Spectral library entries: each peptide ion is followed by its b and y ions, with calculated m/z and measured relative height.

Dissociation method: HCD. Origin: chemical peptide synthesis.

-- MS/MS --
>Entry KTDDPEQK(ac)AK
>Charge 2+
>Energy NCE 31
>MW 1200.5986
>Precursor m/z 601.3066
#Peak m/z	INTENSITY	Annotation
1073.511	410	y(9)
1055.500	200	b(9)
984.463	60	b(8)
972.463	290	y(8)
857.436	180	y(7)
742.409	999	y(6)
516.314	70	y(4)
460.204	460	b(4)
345.177	70	b(3)
230.150	60	b(2)
218.150	120	y(2)
147.113	260	y(1)

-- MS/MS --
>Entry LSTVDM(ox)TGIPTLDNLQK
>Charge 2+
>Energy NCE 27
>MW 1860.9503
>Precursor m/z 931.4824
#Peak m/z	INTENSITY	Annotation
1461.725	90	y(13)
1346.698	40	y(12)
1199.663	100	y(11)
1098.615	150	y(10)
1041.594	50	y(9)
934.455	70	b(9)
928.510	999	y(8)
831.457	30	y(7)
821.371	40	b(8)
764.349	20	b(7)
730.409	40	y(6)
663.302	10	b(6)
617.325	70	y(5)
516.266	30	b(5)
502.298	70	y(4)
401.239	20	b(4)
388.255	20	y(3)
302.171	30	b(3)
275.171	30	y(2)
201.123	20	b(2)
147.113	20	y(1)

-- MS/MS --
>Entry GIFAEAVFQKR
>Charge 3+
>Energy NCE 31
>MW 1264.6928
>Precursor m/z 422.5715
#Peak m/z	INTENSITY	Annotation
948.526	230	y(8)
877.489	669	y(7)
748.446	819	y(6)
677.409	539	y(5)
578.341	999	y(4)
548.301	509	y(9)++
518.261	30	b(5)
474.767	569	y(8)++
439.248	380	y(7)++
431.272	200	y(3)
389.218	30	b(4)
374.727	330	y(6)++
339.208	130	y(5)++
318.181	100	b(3)
303.214	130	y(2)
289.674	70	y(4)++
175.119	490	y(1)
171.113	280	b(2)

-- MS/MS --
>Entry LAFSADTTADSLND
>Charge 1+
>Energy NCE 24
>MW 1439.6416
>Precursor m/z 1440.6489
#Peak m/z	INTENSITY	Annotation
1307.611	500	b(13)
1256.528	280	y(12)
1193.568	559	b(12)
1109.459	190	y(11)
1080.484	639	b(11)
1022.427	120	y(10)
993.452	999	b(10)
951.390	160	y(9)
878.425	420	b(9)
836.363	270	y(8)
807.388	330	b(8)
735.316	280	y(7)
706.341	230	b(7)
634.268	90	y(6)
605.293	150	b(6)
563.231	40	y(5)
490.266	60	b(5)
332.197	20	b(3)

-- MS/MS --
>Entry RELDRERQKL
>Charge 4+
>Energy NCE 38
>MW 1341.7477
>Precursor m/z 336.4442
#Peak m/z	INTENSITY	Annotation
799.406	90	b(6)
673.399	30	y(5)
670.363	30	b(5)
542.286	120	b(8)++
514.262	549	b(4)
478.257	220	b(7)++
415.254	20	y(6)++
404.558	30	b(9)+++
400.206	180	b(6)++
399.235	230	b(3)
361.860	180	b(8)+++
335.685	220	b(5)++
319.174	330	b(7)+++
286.151	999	b(2)
260.197	20	y(2)
132.102	150	y(1)

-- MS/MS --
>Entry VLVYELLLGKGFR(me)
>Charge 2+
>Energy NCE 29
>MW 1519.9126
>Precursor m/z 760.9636
#Peak m/z	INTENSITY	Annotation
1308.767	410	y(11)
1209.699	909	y(10)
1046.636	559	y(9)
943.586	50	b(8)
917.593	599	y(8)
830.502	230	b(7)
804.509	739	y(7)
717.418	320	b(6)
711.429	190	y(12)++
691.425	769	y(6)
654.887	939	y(11)++
605.353	729	y(10)++
604.334	240	b(5)
578.341	999	y(5)
523.821	100	y(9)++
521.319	130	y(4)
393.224	220	y(3)
312.228	370	b(3)
213.160	899	b(2)
189.135	140	y(1)

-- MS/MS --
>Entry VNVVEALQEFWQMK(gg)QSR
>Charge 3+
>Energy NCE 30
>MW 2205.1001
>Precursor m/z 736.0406
#Peak m/z	INTENSITY	Annotation
1665.817	10	y(12)
1594.779	20	y(11)
1481.695	70	y(10)
1353.637	140	y(9)
1224.594	170	y(8)
1077.526	260	y(7)
1054.023	20	y(16)++
997.002	80	y(15)++
982.520	20	b(9)
947.467	200	y(14)++
897.933	190	y(13)++
891.447	310	y(6)
833.412	120	y(12)++
797.893	120	y(11)++
763.388	240	y(5)
741.351	80	y(10)++
725.419	20	b(7)
677.322	30	y(9)++
632.347	170	y(4)
612.801	30	y(8)++
612.335	30	b(6)
541.298	50	b(5)
539.267	50	y(7)++
412.255	50	b(4)
390.210	160	y(3)
382.198	10	y(5)++
313.187	470	b(3)
262.151	100	y(2)
214.119	999	b(2)
175.119	50	y(1)